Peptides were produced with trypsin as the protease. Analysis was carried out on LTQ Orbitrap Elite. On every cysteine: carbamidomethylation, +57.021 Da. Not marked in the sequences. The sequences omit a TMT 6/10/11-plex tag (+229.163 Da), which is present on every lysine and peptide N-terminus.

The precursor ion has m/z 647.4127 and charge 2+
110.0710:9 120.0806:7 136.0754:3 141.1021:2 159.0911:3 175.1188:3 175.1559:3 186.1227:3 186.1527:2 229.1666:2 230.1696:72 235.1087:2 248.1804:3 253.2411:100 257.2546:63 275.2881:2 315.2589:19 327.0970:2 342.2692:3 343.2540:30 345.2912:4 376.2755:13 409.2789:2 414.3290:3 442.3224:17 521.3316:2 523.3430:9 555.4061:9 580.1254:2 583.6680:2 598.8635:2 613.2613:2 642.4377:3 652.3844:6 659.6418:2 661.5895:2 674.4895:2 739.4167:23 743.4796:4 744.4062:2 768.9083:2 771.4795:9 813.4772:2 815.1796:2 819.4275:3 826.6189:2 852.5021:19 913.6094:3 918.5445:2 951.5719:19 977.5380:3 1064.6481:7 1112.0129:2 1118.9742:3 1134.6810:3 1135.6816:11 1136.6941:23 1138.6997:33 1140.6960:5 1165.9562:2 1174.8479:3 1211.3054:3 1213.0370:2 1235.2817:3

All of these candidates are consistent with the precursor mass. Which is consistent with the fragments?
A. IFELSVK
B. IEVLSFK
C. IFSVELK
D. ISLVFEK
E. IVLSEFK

Select E (IVLSEFK).

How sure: probable, 90%
Other candidates: LVISEFK (unlikely, 5%)
Identified fragments (best match):
230.1696  cleaved tag
343.2540  b_1
739.4167  y_4
951.5719  y_6
315.2589  a_1
852.5021  y_5
442.3224  b_2
376.2755  y_1
523.3430  y_2
555.4061  b_3
771.4795  b_5
120.0806  Imm-F
652.3844  y_3
414.3290  a_2
642.4377  b_4
918.5445  b_6